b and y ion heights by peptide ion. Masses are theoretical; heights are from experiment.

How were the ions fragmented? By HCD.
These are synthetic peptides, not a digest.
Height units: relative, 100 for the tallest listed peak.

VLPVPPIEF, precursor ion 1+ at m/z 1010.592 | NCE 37
• 166.0863: 4 (y1)
• 213.1598: 13 (b2)
• 295.1288: 6 (y2)
• 310.2125: 10 (b3)
• 408.2129: 3 (y3)
• 505.2657: 24 (y4)
• 602.3184: 100 (y5)

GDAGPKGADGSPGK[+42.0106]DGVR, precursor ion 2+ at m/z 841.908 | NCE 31
• 175.1190: 9 (y1)
• 301.1143: 3 (b4)
• 331.2088: 47 (y3)
• 446.2358: 3 (y4)
• 526.2620: 9 (b6)
• 583.2834: 4 (b7)
• 643.3284: 2 (y13++)
• 654.3206: 9 (b8)
• 691.8548: 35 (y14++)
• 720.3655: 24 (y15++)
• 755.8840: 100 (y16++)
• 769.3475: 26 (b9)
• 770.4155: 27 (y7)
• 857.4476: 4 (y8)
• 913.4010: 14 (b11)
• 914.4690: 54 (y9)
• 1029.4960: 29 (y10)
• 1100.5331: 16 (y11)
• 1157.5546: 71 (y12)
• 1285.6495: 3 (y13)
• 1352.6077: 16 (b15)
• 1382.7023: 3 (y14)

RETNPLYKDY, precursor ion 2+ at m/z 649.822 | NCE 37
• 182.0812: 3 (y1)
• 286.1510: 2 (b2)
• 297.1081: 2 (y2)
• 299.6508: 4 (b5++)
• 387.1987: 4 (b3)
• 425.2031: 12 (y3)
• 501.2416: 100 (b4)
• 559.2855: 9 (b9++)
• 588.2664: 2 (y4)
• 598.2944: 7 (b5)
• 711.3784: 42 (b6)
• 874.4418: 22 (b7)
• 1002.5367: 3 (b8)

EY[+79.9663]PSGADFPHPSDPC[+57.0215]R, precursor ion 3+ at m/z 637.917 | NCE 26
• 175.1190: 5 (y1)
• 373.0795: 22 (b2)
• 432.2024: 31 (y3)
• 434.6902: 7 (y7++)
• 470.1323: 6 (b3)
• 483.2165: 8 (y8++)
• 556.7507: 23 (y9++)
• 614.2642: 19 (y10++)
• 649.7828: 10 (y11++)
• 678.2935: 29 (y12++)
• 721.8095: 22 (y13++)
• 731.3141: 22 (y6)
• 770.3359: 100 (y14++)
• 868.3730: 3 (y7)
• 965.4258: 5 (y8)

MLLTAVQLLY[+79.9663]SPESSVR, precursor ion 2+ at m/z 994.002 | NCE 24
• 175.1190: 3 (y1)
• 245.1318: 10 (b2)
• 358.2159: 9 (b3)
• 361.2194: 4 (y3)
• 448.2514: 8 (y4)
• 459.2636: 10 (b4)
• 530.3007: 17 (b5)
• 629.3691: 32 (b6)
• 674.3468: 39 (y6)
• 757.4277: 24 (b7)
• 761.3788: 66 (y7)
• 815.3978: 12 (y14++)
• 870.5117: 36 (b8)
• 871.9399: 9 (y15++)
• 983.5958: 25 (b9)
• 1004.4084: 100 (y8)
• 1117.4926: 84 (y9)
• 1226.6255: 22 (b10)
• 1230.5765: 67 (y10)
• 1313.6575: 5 (b11)
• 1358.6351: 29 (y11)
• 1457.7036: 31 (y12)
• 1528.7407: 13 (y13)
• 1629.7883: 8 (y14)

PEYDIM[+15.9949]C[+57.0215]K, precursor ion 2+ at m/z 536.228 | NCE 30
• 147.1128: 24 (y1)
• 227.1026: 84 (b2)
• 307.1435: 28 (y2)
• 390.1660: 12 (b3)
• 454.1789: 24 (y3)
• 505.1929: 19 (b4)
• 567.2629: 25 (y4)
• 618.2770: 15 (b5)
• 682.2899: 29 (y5)
• 845.3532: 100 (y6)
• 974.3958: 54 (y7)

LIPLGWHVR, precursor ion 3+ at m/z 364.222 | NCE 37
• 175.1190: 51 (y1)
• 206.1268: 16 (y3++)
• 227.1754: 7 (b2)
• 274.1874: 27 (y2)
• 299.1664: 4 (y4++)
• 327.6772: 9 (y5++)
• 384.2192: 4 (y6++)
• 411.2463: 42 (y3)
• 597.3256: 15 (y4)
• 654.3470: 100 (y5)
• 767.4311: 53 (y6)

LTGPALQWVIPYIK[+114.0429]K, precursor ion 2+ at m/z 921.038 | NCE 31
• 147.1128: 2 (y1)
• 389.2507: 36 (y2)
• 440.2504: 12 (b5)
• 502.3347: 12 (y3)
• 553.3344: 10 (b6)
• 665.3981: 3 (y4)
• 681.3930: 8 (b7)
• 762.4509: 100 (y5)
• 785.4612: 6 (y12++)
• 813.9719: 9 (y13++)
• 864.4958: 4 (y14++)
• 867.4723: 6 (b8)
• 875.5349: 30 (y6)
• 966.5407: 16 (b9)
• 974.6033: 19 (y7)
• 1079.6248: 8 (b10)
• 1160.6826: 24 (y8)
• 1288.7412: 13 (y9)
• 1401.8253: 5 (y10)

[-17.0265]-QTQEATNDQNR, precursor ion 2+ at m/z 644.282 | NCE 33
• 175.1190: 21 (y1)
• 213.0870: 11 (b2)
• 289.1619: 17 (y2)
• 341.1456: 43 (b3)
• 417.2205: 31 (y3)
• 470.1881: 50 (b4)
• 532.2474: 24 (y4)
• 646.2903: 46 (y5)
• 747.3380: 100 (y6)
• 818.3751: 64 (y7)
• 947.4177: 28 (y8)